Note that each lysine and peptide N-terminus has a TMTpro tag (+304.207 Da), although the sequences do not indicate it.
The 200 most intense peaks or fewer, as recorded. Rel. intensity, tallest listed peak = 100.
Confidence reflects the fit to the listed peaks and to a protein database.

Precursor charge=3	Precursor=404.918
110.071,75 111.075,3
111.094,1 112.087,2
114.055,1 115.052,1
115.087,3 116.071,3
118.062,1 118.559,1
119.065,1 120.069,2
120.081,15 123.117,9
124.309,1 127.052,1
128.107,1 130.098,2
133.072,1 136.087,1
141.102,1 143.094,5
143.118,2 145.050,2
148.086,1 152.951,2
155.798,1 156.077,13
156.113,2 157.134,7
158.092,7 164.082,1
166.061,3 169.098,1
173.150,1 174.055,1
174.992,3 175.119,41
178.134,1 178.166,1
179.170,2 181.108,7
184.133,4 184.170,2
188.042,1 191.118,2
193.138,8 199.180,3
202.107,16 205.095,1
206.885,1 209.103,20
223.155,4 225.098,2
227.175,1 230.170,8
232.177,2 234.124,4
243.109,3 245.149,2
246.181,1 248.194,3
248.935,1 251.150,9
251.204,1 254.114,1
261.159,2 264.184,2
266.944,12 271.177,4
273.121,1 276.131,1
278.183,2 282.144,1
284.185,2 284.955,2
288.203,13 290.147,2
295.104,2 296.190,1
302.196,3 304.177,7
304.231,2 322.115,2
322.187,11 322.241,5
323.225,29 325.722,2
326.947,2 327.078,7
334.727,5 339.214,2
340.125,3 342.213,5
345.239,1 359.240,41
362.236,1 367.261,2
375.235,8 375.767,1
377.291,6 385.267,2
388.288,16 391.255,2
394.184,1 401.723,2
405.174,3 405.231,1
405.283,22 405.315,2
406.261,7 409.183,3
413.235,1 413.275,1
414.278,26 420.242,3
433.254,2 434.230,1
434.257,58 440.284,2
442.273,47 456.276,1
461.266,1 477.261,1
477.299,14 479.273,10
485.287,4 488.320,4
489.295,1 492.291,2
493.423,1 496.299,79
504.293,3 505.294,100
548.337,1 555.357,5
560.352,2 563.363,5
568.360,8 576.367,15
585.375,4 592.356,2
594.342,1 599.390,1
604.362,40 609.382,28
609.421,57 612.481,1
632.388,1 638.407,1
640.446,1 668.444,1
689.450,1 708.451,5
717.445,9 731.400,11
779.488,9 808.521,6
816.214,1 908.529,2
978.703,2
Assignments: y1 +R = 175.119, y2 +L = 288.203, y3 +A = 359.240, y4 +H = 496.299, y5 +L = 609.382, y6 +V = 708.451, y7 +A = 779.488, b1 +E = 434.257, b2 +A = 505.294, b3 +V = 604.362, b4 +L = 717.445, y1-NH3 = 158.092, y2-NH3 = 271.177, y3-NH3 = 342.213, y4-NH3 = 479.273, y5-NH3 = 592.356, a2 = 477.299, a3 = 576.367, a4 = 689.450, int(HA-CO) = 181.108, int(HA) = 209.103, int(LH-CO) = 223.155, int(LH) = 251.150, int(LHA) = 322.187, immonium H = 110.071, immonium R-NH3 = 112.087, immonium H isotope = 111.075
Putative peptide: EAVLHALR, probability 0.99
Molecular formula: C48[13C]7H94N14[15N]2O14 | Calculated mass: 1211.7311 Da | Matched intensity: 53% | Bond coverage: 7 of 7 | Observed mass: 1211.732 Da

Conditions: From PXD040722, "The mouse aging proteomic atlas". The sample material stems from Mus musculus. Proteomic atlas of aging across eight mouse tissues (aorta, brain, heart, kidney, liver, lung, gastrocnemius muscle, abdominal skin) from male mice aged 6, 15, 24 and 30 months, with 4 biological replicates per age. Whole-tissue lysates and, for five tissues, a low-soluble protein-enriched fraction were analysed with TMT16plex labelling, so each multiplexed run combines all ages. Sample conditions: strain: C57BL/6J; genotype: wild type; mixed in run: ages 6, 15, 24 and 30 months. The sample was digested using trypsin. Acquired on Orbitrap Fusion Lumos.